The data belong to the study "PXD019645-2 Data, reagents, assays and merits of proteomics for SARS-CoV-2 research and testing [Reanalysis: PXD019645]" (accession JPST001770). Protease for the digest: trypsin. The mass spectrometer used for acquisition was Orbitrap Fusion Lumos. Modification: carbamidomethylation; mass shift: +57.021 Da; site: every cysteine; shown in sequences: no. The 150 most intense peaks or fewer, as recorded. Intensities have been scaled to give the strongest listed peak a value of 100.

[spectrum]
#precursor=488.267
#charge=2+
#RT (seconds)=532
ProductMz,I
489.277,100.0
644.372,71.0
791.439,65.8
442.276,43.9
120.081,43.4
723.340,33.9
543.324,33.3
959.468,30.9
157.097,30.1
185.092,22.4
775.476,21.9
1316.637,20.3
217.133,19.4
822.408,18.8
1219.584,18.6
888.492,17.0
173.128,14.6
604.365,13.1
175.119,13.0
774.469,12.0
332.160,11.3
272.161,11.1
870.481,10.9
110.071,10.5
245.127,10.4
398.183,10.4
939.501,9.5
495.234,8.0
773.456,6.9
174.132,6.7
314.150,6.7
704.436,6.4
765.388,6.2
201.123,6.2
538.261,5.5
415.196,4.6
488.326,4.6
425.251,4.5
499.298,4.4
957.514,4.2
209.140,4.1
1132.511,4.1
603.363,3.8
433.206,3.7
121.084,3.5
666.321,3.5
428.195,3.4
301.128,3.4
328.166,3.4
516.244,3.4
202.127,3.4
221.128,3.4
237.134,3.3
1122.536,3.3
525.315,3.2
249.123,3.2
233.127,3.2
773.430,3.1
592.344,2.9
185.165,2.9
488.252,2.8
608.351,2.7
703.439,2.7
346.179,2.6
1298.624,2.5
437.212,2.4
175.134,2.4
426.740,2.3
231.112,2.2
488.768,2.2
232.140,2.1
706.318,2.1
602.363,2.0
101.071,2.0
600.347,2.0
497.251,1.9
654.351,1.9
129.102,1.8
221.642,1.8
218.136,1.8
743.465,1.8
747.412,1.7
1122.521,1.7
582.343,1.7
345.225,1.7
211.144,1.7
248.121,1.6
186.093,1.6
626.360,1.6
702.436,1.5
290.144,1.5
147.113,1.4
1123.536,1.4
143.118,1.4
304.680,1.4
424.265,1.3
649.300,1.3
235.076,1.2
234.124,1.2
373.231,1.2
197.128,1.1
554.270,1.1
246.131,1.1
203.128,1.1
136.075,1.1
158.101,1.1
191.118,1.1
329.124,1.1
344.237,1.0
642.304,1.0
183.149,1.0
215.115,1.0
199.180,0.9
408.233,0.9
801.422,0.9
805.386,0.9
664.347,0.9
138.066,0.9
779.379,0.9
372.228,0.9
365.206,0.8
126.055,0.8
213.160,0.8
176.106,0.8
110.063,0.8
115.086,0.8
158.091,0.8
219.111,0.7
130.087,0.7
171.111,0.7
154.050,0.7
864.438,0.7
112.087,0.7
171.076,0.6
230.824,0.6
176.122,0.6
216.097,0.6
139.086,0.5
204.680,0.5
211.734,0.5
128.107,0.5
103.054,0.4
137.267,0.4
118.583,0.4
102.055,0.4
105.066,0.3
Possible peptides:
1. SPFTTPIGR, 99%
Modified residues: none | Molecular formula: C44H70N12O13 | Theoretical neutral mass: 974.5185 Da | Cleavages seen: 8 of 8 | Precursor neutral mass: 974.519 Da
Fragment ions:
y6 644.372
y7 791.439
y4 442.276
Imm-F 120.081
y5 543.324
a2 157.097
b2 185.092
internal PF-CO 217.133
y8 888.492
y1 175.119
b3 332.160
y8-H2O 870.481
internal PF 245.127
b3-H2O 314.150
b4-H2O 415.196
y4-NH3 425.251
b4 433.206
Imm-F M+1 121.084
b5-H2O 516.244
internal FT-CO 221.128
y5-H2O 525.315
internal FT 249.123
y7-H2O 773.430
internal FT-H2O 231.112
y2 232.140
y4²⁺ 221.642
internal PF-CO M+1 218.136
y3 345.225
internal PI 211.144
b2 M+1 186.093
y6-H2O 626.360
internal IG-CO 143.118
y4-H2O 424.265
internal PF M+1 246.131
a2 M+1 158.101
internal PI-CO 183.149
y2-NH3 215.115
y1-NH3 158.091
internal IG 171.111
Imm-R-NH3 112.087
y1 M+1 176.122